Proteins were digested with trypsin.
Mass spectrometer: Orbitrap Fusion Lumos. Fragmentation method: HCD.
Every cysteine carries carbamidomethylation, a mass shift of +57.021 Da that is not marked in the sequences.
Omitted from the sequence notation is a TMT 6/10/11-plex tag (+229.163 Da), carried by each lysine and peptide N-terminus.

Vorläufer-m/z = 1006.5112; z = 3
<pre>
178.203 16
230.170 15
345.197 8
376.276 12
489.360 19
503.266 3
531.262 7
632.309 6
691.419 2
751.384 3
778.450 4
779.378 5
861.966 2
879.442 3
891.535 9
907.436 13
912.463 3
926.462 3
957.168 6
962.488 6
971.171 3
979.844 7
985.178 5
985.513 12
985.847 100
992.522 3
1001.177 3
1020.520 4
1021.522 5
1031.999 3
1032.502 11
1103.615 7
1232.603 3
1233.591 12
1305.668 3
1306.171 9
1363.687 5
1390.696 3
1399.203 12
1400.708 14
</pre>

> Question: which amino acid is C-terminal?
K = lysine.

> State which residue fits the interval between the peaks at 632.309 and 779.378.
It works out to 147.069, which fits phenylalanine (F) (residue mass 147.068).

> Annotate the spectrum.
y1 +K 376.276 | y2 +I 489.360 | y4 +SD 691.419 | y5 +S 778.450 | y6 +L 891.535 | y8 +PD 1103.615 | b1 +D 345.197 | b3 +GE 531.262 | b4 +T 632.309 | b5 +F 779.378 | b6 +Q 907.436 | b7 +L 1020.520 | b9-CH4SO 1232.603 | a3 503.266 | a5 751.384 | a6 879.442 | a7 992.522 | precursor-CH4SO 3+ 985.178 | intact tag 230.170 | precursor-CH4SO 3+ isotope 985.513 | b7 isotope 1021.522

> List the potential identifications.
DGETFQLM(ox)ELYGREPDLSSDIK, secure

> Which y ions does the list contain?
y1, y2, y4, y5, y6 and y8.